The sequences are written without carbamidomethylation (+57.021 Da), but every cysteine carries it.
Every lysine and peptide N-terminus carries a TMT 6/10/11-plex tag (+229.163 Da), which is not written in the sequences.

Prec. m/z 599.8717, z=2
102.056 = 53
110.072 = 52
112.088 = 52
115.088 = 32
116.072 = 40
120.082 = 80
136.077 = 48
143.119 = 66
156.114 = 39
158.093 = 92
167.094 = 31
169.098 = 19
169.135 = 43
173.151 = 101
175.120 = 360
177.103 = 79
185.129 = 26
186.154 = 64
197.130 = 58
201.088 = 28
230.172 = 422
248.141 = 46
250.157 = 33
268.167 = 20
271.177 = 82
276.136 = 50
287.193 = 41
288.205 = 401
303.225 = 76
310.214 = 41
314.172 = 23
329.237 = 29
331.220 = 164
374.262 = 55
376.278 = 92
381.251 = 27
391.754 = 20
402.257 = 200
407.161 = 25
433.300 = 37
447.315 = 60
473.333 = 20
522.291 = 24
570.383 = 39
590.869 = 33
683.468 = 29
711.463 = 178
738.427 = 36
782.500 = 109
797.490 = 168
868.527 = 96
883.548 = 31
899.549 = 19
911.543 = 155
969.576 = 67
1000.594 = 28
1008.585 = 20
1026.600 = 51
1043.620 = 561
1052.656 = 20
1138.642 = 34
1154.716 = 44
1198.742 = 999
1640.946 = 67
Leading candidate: TAPVLAELR, 99%
PTMs: only the fixed ones; Calculated monoisotopic mass: 1197.7284 Da; Precursor error: +0.4 ppm; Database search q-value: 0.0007; Protein match: Shikimate dehydrogenase (NADP(+)) (aroE, Q0K6Y5); Location: 278-286; Precursor neutral mass: 1197.729 Da
Peaks accounted for:
102.056 → immonium E
112.088 → immonium R-NH3
158.093 → y1-NH3
175.120 → y1
230.172 → cleaved tag
268.167 → int(APV)
271.177 → y2-NH3
288.205 → y2
303.225 → a1
310.214 → int(PVL)
314.172 → int(LAE)
331.220 → b1
374.262 → a2
381.251 → int(APVL)
402.257 → b2
590.869 → precursor-H2O++
683.468 → a5
711.463 → b5
782.500 → b6
797.490 → y7
868.527 → y8
883.548 → a7
911.543 → b7
1198.742 → precursor

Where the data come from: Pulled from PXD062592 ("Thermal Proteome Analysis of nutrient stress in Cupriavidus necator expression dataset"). The specimen is from Cupriavidus necator H16. Sample conditions: strain: H16; material: cells. Proteins were digested with trypsin. Run on Q Exactive. Fragment peaks have been charge-reduced to 1+ wherever their charge could be determined.